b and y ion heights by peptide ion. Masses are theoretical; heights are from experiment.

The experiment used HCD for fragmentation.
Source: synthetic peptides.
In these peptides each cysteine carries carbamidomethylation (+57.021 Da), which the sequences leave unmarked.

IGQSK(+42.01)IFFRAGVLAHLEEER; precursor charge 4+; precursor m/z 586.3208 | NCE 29
171.113: 13% (b2)
175.119: 7% (y1)
299.171: 7% (b3)
304.162: 12% (y2)
406.698: 20% (y6^2+)
433.204: 5% (y3)
442.217: 7% (y7^2+)
460.585: 2% (y12^3+)
482.269: 2% (b8^2+)
498.759: 7% (y8^2+)
509.607: 7% (y13^3+)
556.309: 2% (b5)
558.630: 17% (y14^3+)
562.247: 16% (y4)
596.325: 17% (y15^3+)
612.323: 1% (y11^2+)
653.027: 16% (y16^3+)
673.883: 2% (b12^2+)
675.331: 23% (y5)
680.374: 4% (b18^3+)
682.037: 74% (y17^3+)
690.373: 4% (y12^2+)
723.388: 2% (b19^3+)
724.724: 17% (y18^3+)
730.425: 1% (b13^2+)
743.731: 100% (y19^3+)
763.907: 8% (y13^2+)
812.390: 16% (y6)
837.442: 29% (y14^2+)
883.427: 12% (y7)
893.984: 22% (y15^2+)
963.530: 4% (b8)
979.036: 6% (y16^2+)
996.511: 6% (y8)
1022.552: 25% (y17^2+)

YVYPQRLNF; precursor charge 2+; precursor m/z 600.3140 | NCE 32
166.086: 2% (y1)
263.139: 35% (b2)
280.129: 1% (y2)
387.716: 30% (y6^2+)
426.202: 2% (b3)
469.248: 8% (y7^2+)
549.314: 4% (y4)
677.373: 11% (y5)
774.426: 100% (y6)
807.415: 1% (b6)
937.489: 59% (y7)
1034.542: 1% (b8)
1036.557: 5% (y8)

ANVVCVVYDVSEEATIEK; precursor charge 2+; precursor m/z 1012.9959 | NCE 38
147.113: 6% (y1)
186.087: 100% (b2)
276.155: 8% (y2)
285.156: 73% (b3)
384.224: 15% (b4)
389.239: 10% (y3)
490.287: 14% (y4)
544.255: 16% (b5)
561.324: 14% (y5)
643.323: 8% (b6)
690.367: 8% (y6)
819.409: 6% (y7)
906.441: 16% (y8)
1005.510: 7% (y9)
1120.537: 9% (y10)
1283.600: 19% (y11)
1382.669: 3% (y12)
1641.768: 2% (y14)